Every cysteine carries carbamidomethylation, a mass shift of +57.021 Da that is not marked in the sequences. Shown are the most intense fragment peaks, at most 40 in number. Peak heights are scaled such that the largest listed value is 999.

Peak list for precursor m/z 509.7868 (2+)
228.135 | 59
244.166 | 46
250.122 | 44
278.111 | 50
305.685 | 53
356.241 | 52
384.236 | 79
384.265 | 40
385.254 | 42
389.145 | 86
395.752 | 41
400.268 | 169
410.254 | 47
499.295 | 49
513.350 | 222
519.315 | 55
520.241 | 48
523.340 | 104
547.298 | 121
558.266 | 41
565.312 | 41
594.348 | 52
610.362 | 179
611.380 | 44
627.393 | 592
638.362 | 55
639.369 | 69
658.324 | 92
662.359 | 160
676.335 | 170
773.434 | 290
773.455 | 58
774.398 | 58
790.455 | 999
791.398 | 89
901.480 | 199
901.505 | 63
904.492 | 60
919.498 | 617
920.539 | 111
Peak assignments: y2 244.166 | y3 400.268 | y4 513.350 | y5 627.393 | y6 790.455 | y7 919.498 | y5-17 610.362 | y5-17(2+) 305.685 | y6-17 773.434 | y7-18 901.480 | internal NL 228.135 | internal YN 278.111 | internal NLR 384.236 | internal EYNL 520.241 | internal YNLR 547.298
Interpretation: VEYNLRPK 99%
PTMs: none
Chemical formula: C46H75N13O13
Mass error: -1.7 ppm
Matched intensity: 68%
Backbone bonds with an ion: 6 of 7
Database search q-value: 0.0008
Protein: Beta-2-glycoprotein 1 (LOC116043043, A0A8C9YAD3)
Location: 334-341

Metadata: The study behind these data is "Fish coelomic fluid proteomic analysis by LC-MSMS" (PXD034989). Digest: trypsin. Recorded on timsTOF Pro.